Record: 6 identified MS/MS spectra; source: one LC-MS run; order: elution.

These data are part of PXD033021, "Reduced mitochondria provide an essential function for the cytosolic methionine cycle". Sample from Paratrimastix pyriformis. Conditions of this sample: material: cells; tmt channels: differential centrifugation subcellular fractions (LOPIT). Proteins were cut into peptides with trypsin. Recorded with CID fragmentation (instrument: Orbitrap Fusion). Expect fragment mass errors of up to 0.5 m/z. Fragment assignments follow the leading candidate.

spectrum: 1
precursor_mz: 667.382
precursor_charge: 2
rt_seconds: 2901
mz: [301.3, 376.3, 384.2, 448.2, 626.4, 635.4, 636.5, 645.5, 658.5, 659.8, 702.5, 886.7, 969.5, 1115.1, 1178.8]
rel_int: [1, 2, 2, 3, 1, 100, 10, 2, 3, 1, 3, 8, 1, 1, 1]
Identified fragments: 301.3 -> b1; 376.3 -> y1; 448.2 -> b2; 658.5 -> precursor-18(2+); 702.5 -> y5; 886.7 -> y7
Proposed peptide: (tmt)-AM(ox)PSPTGAK(tmt) - good, 90%
Protein's organism: Paratrimastix pyriformis; Measured neutral mass: 1332.749 Da

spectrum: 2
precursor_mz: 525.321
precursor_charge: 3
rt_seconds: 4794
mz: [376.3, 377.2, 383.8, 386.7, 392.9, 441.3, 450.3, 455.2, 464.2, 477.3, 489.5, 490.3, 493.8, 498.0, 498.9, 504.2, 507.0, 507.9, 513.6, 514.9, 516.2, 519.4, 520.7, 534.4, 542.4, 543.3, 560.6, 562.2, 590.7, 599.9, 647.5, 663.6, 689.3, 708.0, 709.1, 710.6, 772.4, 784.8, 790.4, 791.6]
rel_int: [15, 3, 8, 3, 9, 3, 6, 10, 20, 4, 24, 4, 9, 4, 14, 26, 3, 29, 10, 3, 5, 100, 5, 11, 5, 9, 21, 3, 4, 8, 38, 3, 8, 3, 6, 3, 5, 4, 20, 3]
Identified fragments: 376.3 -> y1; 377.2 -> y1 isotope; 392.9 -> y5(2+); 464.2 -> b6(2+); 489.5 -> y2; 490.3 -> y2 isotope; 498.9 -> b7-18(2+); 507.9 -> b7(2+) or y7-18(2+); 519.4 -> precursor-18(3+); 534.4 -> b8-18(2+); 542.4 -> b3; 543.3 -> b8(2+) or y3-17; 560.6 -> y3; 599.9 -> b9(2+); 647.5 -> y4; 689.3 -> b4; 790.4 -> b5; 791.6 -> b5 isotope
Proposed peptide: (tmt)-ALQFTHSALK(tmt) - firm, 99%
Protein's organism: Paratrimastix pyriformis; Measured neutral mass: 1572.941 Da

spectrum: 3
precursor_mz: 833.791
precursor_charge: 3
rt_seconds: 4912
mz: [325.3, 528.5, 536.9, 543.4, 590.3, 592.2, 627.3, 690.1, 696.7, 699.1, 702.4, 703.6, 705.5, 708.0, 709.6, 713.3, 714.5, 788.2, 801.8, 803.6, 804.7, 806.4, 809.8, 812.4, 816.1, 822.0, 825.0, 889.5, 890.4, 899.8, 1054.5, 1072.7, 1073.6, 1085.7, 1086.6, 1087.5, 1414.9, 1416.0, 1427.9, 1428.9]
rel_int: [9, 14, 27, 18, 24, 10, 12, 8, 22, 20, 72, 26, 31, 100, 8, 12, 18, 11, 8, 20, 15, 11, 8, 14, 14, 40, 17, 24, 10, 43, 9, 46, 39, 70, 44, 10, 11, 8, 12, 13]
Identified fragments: 536.9 -> y9(2+); 543.4 -> b9(2+); 590.3 -> b4; 627.3 -> b11(2+); 699.1 -> y13-18(2+); 702.4 -> y5; 703.6 -> y5 isotope; 705.5 -> b13-18(2+); 708.0 -> y13(2+); 714.5 -> b13(2+); 803.6 -> y6; 806.4 -> y15(2+); 889.5 -> b7; 890.4 -> b7 isotope; 899.8 -> b17(2+); 1072.7 -> y9; 1073.6 -> y9 isotope; 1085.7 -> b9; 1086.6 -> b9 isotope; 1414.9 -> y13; 1416.0 -> y13 isotope; 1427.9 -> b13; 1428.9 -> b13 isotope
Proposed peptide: (tmt)-AM(ox)AAPTTPVPASSPTATPASAK(tmt) - good, 90%
Protein's organism: Paratrimastix pyriformis; Measured neutral mass: 2498.351 Da

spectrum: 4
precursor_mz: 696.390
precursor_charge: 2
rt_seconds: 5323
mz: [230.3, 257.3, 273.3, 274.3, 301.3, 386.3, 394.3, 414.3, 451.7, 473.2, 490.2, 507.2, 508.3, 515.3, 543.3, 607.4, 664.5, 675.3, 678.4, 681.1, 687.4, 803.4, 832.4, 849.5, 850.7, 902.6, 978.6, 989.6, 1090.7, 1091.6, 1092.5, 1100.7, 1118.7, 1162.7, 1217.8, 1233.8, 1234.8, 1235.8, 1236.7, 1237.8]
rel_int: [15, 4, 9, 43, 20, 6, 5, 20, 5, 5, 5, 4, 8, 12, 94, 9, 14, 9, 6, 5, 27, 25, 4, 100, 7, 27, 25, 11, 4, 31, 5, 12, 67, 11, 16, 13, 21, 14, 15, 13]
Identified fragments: 257.3 -> y2-17; 273.3 -> a1; 274.3 -> y2; 301.3 -> b1; 414.3 -> b2; 473.2 -> y4-17; 490.2 -> y4; 515.3 -> a3; 543.3 -> b3; 687.4 -> precursor-18(2+); 803.4 -> b5; 832.4 -> y7-17; 849.5 -> y7; 850.7 -> y7 isotope; 902.6 -> b6; 978.6 -> y8; 989.6 -> b7; 1090.7 -> a8; 1091.6 -> y9; 1092.5 -> y9 isotope; 1100.7 -> b8-18; 1118.7 -> b8; 1217.8 -> b9
Proposed peptide: (tmt)-ALEPYVSEVR - firm, 99%
Protein's organism: Paratrimastix pyriformis; Measured neutral mass: 1390.765 Da

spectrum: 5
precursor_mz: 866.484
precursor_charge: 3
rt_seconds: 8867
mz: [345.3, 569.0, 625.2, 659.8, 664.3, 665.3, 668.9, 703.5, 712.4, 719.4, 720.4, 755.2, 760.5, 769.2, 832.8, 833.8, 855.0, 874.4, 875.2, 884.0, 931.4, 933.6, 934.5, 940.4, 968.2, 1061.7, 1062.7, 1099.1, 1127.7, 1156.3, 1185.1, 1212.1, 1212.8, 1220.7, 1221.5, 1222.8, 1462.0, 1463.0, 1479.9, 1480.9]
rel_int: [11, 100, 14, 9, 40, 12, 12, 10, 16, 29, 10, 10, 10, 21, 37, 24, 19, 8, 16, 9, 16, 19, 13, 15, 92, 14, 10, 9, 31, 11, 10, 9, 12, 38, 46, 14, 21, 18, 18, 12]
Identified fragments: 345.3 -> b1; 569.0 -> b6(2+); 664.3 -> b4; 665.3 -> b4 isotope; 668.9 -> b8(2+); 703.5 -> b9-18(2+); 712.4 -> b9(2+); 719.4 -> y6; 720.4 -> y6 isotope; 769.2 -> b10(2+); 832.8 -> y7 or b11(2+); 933.6 -> y8; 934.5 -> y8 isotope; 940.4 -> b13(2+); 1061.7 -> y9; 1062.7 -> y9 isotope; 1212.1 -> b18(2+); 1462.0 -> y13; 1463.0 -> y13 isotope
Proposed peptide: (tmt)-DGFDK(tmt)DLSSLQTIGFLNLR - firm, 99%
Protein's organism: Paratrimastix pyriformis; Measured neutral mass: 2596.430 Da

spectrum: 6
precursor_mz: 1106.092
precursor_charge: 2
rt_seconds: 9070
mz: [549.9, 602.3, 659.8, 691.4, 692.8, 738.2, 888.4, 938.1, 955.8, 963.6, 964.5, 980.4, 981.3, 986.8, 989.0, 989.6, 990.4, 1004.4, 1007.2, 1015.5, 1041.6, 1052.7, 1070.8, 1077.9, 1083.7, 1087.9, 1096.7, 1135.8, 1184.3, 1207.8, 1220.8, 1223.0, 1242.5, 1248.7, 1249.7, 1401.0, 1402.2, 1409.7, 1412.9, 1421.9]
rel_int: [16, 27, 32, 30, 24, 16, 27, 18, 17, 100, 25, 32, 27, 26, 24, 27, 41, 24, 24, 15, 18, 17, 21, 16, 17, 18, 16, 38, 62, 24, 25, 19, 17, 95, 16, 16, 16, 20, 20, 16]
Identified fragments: 602.3 -> b4; 963.6 -> y7; 964.5 -> y7 isotope; 1004.4 -> b7; 1135.8 -> b8; 1207.8 -> y9; 1248.7 -> b9; 1249.7 -> b9 isotope
Proposed peptide: (tmt)-MGALLC(cam)EMIPSGAQFK(tmt) - good, 90%
Protein's organism: Paratrimastix pyriformis; Measured neutral mass: 2210.169 Da